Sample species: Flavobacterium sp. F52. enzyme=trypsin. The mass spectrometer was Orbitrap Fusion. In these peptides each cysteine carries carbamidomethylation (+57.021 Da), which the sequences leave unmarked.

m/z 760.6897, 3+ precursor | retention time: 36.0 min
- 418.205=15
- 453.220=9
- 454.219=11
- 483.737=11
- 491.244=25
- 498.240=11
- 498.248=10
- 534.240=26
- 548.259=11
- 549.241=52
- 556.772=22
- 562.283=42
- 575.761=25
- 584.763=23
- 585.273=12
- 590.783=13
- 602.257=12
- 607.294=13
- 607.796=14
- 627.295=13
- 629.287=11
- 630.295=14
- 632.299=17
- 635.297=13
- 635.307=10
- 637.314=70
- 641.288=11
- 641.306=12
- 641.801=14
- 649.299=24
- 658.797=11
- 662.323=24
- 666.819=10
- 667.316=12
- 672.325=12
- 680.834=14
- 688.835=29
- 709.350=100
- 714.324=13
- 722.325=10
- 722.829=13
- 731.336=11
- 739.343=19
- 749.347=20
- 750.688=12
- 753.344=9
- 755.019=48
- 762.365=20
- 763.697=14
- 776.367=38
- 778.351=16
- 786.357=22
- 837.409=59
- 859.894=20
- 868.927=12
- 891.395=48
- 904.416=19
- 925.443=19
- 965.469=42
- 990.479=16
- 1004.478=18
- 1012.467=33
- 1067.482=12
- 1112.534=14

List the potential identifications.
SSKPDNFQYTFQQFAENTK (confident, 99%)

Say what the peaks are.
y6 at 709.35; y7 at 837.41; parent-NH3^3+ at 755.02; y5 at 562.28; y8 at 965.47; y11^2+ at 688.84; b9^2+ at 534.24; b10-H2O^2+ at 575.76; y4 at 491.24; b11-H2O^2+ at 649.30; b10^2+ at 584.76; y9^2+ at 556.77; b13^2+ at 786.36; b14^2+ at 859.89; b8 at 904.42; y10^2+ iso1 at 607.80; y9 at 1112.53; b12^2+ iso1 at 722.83; y10^2+ at 607.29; b9 at 1067.48; internal PDNFQ at 602.26; b6 at 629.29; y9-NH3^2+ at 548.26; b12^2+ at 722.33

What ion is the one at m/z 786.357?
The signal at m/z 786.357 is annotated b13^2+: the first 13 residues (SSKPDNFQYTFQQ), charge 2+.

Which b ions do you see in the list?
b6, b8, b9, b10, b12, b13 and b14.

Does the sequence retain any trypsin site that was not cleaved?
None were missed.